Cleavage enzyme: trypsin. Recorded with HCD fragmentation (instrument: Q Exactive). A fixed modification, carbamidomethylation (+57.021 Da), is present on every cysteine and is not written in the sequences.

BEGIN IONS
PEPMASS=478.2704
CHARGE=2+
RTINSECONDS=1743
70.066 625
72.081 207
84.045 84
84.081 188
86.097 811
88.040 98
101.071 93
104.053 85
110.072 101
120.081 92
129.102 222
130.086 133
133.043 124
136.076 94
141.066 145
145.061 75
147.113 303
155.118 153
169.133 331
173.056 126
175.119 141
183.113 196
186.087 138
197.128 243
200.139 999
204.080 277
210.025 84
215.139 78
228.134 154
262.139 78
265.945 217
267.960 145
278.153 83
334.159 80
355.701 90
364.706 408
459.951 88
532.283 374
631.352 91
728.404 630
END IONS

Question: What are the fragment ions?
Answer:
* 70.07 = imm. P
* 72.08 = imm. V
* 86.10 = imm. L/I
* 169.13 = int. PV-CO
* 175.12 = y1
* 186.09 = int. NA
* 197.13 = int. PV
* 200.14 = a2
* 228.13 = b2
* 355.70 = y7-H2O(2+)
* 364.71 = y7(2+)
* 532.28 = y5
* 631.35 = y6
* 728.40 = y7

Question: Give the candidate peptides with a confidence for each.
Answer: {"NLPVTNAAR": 0.98}